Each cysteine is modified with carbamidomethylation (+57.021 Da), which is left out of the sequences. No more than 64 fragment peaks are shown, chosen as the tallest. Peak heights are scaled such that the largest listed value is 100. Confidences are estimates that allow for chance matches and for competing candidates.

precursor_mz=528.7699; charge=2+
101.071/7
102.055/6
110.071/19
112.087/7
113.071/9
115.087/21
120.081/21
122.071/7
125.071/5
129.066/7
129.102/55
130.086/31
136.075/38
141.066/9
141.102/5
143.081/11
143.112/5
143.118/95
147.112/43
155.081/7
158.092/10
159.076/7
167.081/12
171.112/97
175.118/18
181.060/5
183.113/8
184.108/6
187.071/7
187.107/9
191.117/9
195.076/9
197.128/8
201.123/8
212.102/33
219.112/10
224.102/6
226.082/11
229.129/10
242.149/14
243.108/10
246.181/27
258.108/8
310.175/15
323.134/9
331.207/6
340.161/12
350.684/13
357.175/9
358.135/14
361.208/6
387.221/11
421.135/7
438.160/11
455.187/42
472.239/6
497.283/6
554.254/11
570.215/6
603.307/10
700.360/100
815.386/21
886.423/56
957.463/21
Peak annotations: imm(Q) 101.071, int AA-28 115.087, y(1)-18 129.102, y(1)-17 130.086, int AA 143.081, a(2) 143.118, y(1) 147.112, int AD-28 159.076, b(2) 171.112, int PN-28 184.108, int AD 187.071, int PN 212.102, b(3) 242.149, int NQ 243.108, y(2) 246.181, int AAD 258.108, int PNQ 340.161, y(6)^2 350.684, b(4) 357.175, int NQD 358.135, y(3) 361.208, int DPNQ 455.187, y(4)-17 472.239, int PNQDV 554.254, y(5) 603.307, y(6) 700.360, y(7) 815.386, y(8) 886.423, y(9) 957.463
Suggested sequence: VAADPNQDVK
Estimated probability: 0.99
Alternatives: none close
Chemical formula: C44H73N13O17 | Monoisotopic mass: 1055.5247 Da | Cleavages seen: 8 of 9

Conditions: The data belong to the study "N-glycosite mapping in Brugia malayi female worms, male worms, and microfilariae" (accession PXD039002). The sample originates from Brugia malayi. The sample: material: microfilariae; time: microfilariae; treatment: PNGase F deglycosylation in 18O water; extract: total tryptic peptides (no enrichment). The digesting enzyme was trypsin. Recorded with HCD fragmentation (instrument: Q Exactive).